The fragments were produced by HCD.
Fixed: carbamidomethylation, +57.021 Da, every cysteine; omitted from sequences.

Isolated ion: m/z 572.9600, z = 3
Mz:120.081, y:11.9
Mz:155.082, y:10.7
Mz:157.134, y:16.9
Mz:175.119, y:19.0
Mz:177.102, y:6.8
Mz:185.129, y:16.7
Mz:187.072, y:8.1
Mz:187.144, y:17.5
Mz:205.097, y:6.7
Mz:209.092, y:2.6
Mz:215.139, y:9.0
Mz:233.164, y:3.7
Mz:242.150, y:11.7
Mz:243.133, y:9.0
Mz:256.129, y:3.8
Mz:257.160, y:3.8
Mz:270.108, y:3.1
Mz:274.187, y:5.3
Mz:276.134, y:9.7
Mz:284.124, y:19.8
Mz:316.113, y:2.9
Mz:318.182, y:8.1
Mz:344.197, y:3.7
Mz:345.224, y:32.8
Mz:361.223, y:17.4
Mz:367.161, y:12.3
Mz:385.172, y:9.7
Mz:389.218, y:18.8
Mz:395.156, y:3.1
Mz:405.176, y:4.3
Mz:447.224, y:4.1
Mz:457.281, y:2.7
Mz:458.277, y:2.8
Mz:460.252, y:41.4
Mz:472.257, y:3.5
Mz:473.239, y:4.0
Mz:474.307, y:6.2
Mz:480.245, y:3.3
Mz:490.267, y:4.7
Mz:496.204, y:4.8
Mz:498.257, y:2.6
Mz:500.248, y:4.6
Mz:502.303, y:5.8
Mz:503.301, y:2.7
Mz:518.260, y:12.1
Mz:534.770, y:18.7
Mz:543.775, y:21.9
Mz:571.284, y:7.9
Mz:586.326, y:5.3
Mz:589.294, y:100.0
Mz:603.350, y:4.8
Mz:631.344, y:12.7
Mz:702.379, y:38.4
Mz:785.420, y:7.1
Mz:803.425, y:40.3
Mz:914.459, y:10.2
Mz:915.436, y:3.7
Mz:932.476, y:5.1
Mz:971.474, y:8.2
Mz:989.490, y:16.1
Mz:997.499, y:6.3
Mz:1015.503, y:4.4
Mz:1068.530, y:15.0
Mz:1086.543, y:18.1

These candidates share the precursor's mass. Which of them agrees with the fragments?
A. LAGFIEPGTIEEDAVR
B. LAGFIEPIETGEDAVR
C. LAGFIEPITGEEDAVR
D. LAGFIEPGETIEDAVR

Best fit: D

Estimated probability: 90%
Peak assignments: imm F at 120.081, int PG at 155.082, a2 at 157.134, y1 at 175.119, int GF-CO at 177.102, b2 at 185.129, int GE at 187.072, int TI-CO at 187.144, int GF at 205.097, int TI at 215.139, b3 at 242.150, int IE at 243.133, y2-NH3 at 257.160, y2 at 274.187, int AGF at 276.134, int EPG at 284.124, int EDA at 316.113, int GFI at 318.182, y3 at 345.224, a4 at 361.223, int PGET at 385.172, b4 at 389.218, int GFIE at 447.224, y4 at 460.252, a5 at 474.307, int PGETI at 498.257, b5 at 502.303, y10-H2O++ at 534.770, y10++ at 543.775, y5-H2O at 571.284, y5 at 589.294, a6 at 603.350, b6 at 631.344, y6 at 702.379, b8 at 785.420, y7 at 803.425, b9 at 914.459, y8-NH3 at 915.436, y8 at 932.476, y9-H2O at 971.474, y9 at 989.490, b10-H2O at 997.499, b10 at 1015.503, y10-H2O at 1068.530, y10 at 1086.543